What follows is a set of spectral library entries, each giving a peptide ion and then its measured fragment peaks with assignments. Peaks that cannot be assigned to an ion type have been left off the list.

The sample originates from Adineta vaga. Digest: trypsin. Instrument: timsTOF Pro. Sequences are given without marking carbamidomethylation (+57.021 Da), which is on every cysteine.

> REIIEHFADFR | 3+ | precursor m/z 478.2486
305.162 | 801 y2-NH3
322.187 | 4492 y2
371.245 | 1119 a3
399.235 | 891 b3
484.326 | 969 a4
508.253 | 3667 y4
512.320 | 1830 b4
556.281 | 1431 b9^2
613.367 | 4101 a5
624.337 | 723 b5-NH3
641.362 | 9999 b5
655.323 | 6484 y5
778.423 | 3772 b6
792.379 | 1315 y6
921.423 | 615 y7
1432.743 | 2734 parent
Assignment confidence: 0.99

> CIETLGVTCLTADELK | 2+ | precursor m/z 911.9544
246.127 | 3867 a2
274.122 | 1842 b2
389.240 | 612 y3
403.165 | 3974 b3
476.219 | 616 a4
486.203 | 5117 b4-H2O
504.212 | 5537 b4
504.267 | 1372 y4
575.306 | 1689 y5
589.301 | 1743 a5
599.284 | 3830 b5-H2O
617.297 | 1799 b5
656.305 | 881 b6-H2O
674.317 | 2746 b6
676.351 | 2571 y6
745.392 | 1019 a7
755.377 | 1839 b7-H2O
773.387 | 1988 b7
789.435 | 1871 y7
874.430 | 487 b8
949.468 | 2477 y8
1050.512 | 8847 y9
1149.583 | 2407 y10
1206.604 | 9999 y11
1319.689 | 2529 y12
1420.739 | 1686 y13
1549.774 | 1230 y14
1822.893 | 2241 parent
Assignment confidence: 0.99

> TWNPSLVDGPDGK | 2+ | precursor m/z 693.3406
260.139 | 1471 a2
288.134 | 1841 b2
301.129 | 379 int(WN)
319.162 | 154 y3
374.180 | 212 a3
402.175 | 1109 b3
416.211 | 365 y4
473.236 | 1999 y5
588.263 | 1693 y6
681.341 | 172 b6-H2O
684.824 | 350 parent-NH3^2
687.331 | 1912 y7
781.387 | 310 b7-NH3
800.413 | 1192 y8
887.448 | 1371 y9
966.489 | 530 y10-H2O
984.500 | 9999 y10
1080.528 | 902 y11-H2O
1081.510 | 336 y11-NH3
1098.542 | 5924 y11
1385.664 | 751 parent
Assignment confidence: 0.99

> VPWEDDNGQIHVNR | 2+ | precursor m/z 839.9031
525.291 | 360 y4
627.278 | 121 b5
638.374 | 189 y5
742.305 | 161 b6
823.453 | 148 y7
937.496 | 227 y8
1052.522 | 161 y9
1167.550 | 227 y10
1296.595 | 146 y11
1465.642 | 102 y12-NH3
1482.672 | 566 y12
1561.705 | 183 y13-H2O
1579.727 | 1774 y13
1678.797 | 9999 parent
Assignment confidence: 0.99

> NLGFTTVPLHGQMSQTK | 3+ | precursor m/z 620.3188
463.253 | 463 y4
506.262 | 715 y9-H2O^2
532.279 | 465 b10-NH3^2
563.788 | 2115 y10^2
613.317 | 2003 y11^2
616.306 | 410 b6-H2O
663.848 | 798 y12^2
779.372 | 1654 y7
916.442 | 1589 y8
1029.515 | 468 y9
1126.574 | 1971 y10
1409.714 | 717 y13-H2O
1427.734 | 4687 y13
1574.804 | 2253 y14
1614.815 | 1269 y15-NH3
1631.820 | 9999 y15
Assignment confidence: 0.99

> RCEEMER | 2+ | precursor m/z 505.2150
418.187 | 203 a3
446.185 | 378 b3
547.226 | 220 y4-NH3
558.195 | 370 b4-NH3
564.247 | 366 y4
575.226 | 1128 b4
678.269 | 418 a5
689.242 | 192 b5-NH3
693.290 | 401 y5
706.264 | 928 b5
807.316 | 629 a6
818.281 | 190 b6-NH3
835.312 | 391 b6
853.318 | 877 y6
1009.420 | 9999 parent
Assignment confidence: 0.99